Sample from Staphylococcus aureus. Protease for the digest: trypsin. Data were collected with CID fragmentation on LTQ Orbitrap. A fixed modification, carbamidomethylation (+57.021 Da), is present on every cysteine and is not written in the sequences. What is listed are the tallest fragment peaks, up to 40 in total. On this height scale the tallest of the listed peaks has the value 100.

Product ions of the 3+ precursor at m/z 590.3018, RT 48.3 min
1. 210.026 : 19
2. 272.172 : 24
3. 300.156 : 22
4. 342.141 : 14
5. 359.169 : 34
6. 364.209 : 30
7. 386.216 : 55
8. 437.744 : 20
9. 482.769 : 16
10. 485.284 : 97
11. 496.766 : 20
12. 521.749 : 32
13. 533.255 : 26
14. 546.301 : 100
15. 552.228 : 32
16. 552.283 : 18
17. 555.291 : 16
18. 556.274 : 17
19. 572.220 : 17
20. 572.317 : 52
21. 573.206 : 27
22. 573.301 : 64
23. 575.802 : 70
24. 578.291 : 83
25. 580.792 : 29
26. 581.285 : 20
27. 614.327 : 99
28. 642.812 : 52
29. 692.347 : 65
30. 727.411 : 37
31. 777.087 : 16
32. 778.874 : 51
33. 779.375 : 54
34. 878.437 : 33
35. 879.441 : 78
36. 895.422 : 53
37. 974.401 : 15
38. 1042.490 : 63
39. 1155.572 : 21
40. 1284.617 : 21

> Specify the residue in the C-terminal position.
R = arginine.

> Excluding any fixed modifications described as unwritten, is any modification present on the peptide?
No.

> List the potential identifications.
LVSGDEFFFIEVNPR - 99%

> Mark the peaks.
272.17 = y2 | 386.22 = y3 | 485.28 = y4 | 614.33 = y5 | 727.41 = y6 | 364.21 = y6^2+ | 437.74 = y7^2+ | 778.87 = y13^2+ | 895.42 = b8 | 1042.49 = b9 | 1155.57 = b10 | 1284.62 = b11 | 575.80 = y9-H2O^2+ | 779.38 = y13^2+ isotope

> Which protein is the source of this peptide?
Pyruvate carboxylase (pycA, A0A0H3JRU9), residues 280 to 294.

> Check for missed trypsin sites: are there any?
None.

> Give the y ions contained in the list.
y2, y3, y4, y5, y6, y7 and y13.